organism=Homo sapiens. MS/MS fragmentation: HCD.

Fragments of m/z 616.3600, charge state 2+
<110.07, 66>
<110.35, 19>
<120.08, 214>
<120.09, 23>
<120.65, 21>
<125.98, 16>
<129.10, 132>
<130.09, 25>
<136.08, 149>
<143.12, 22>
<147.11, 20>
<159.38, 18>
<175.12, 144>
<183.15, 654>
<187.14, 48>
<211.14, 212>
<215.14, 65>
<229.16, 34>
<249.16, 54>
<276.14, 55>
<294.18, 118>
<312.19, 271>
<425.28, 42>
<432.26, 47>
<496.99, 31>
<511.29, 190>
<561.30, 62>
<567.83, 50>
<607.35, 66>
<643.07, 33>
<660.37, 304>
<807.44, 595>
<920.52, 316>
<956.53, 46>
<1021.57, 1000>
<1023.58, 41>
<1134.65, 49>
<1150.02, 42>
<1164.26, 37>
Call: PITLFVEKER (prob. 90%)
Mods: none
Formula: C57H94N14O16
Precursor mass error: +6.7 ppm
Bond coverage: 8 of 9
Protein: Heat shock protein HSP 90-alpha (HSP90AA1, P07900)
Protein positions: 217-226
Taxon: Homo sapiens
Explained peaks:
- 175.12: y1
- 432.26: y3
- 561.30: y4
- 660.37: y5
- 807.44: y6
- 920.52: y7
- 1021.57: y8
- 511.29: y8²⁺
- 1134.65: y9
- 567.83: y9²⁺
- 211.14: b2
- 312.19: b3
- 425.28: b4
- 294.18: b3-H2O
- 183.15: a2
- 607.35: precursor-H2O²⁺
- 187.14: int. IT-CO
- 215.14: int. IT
- 120.08: immonium F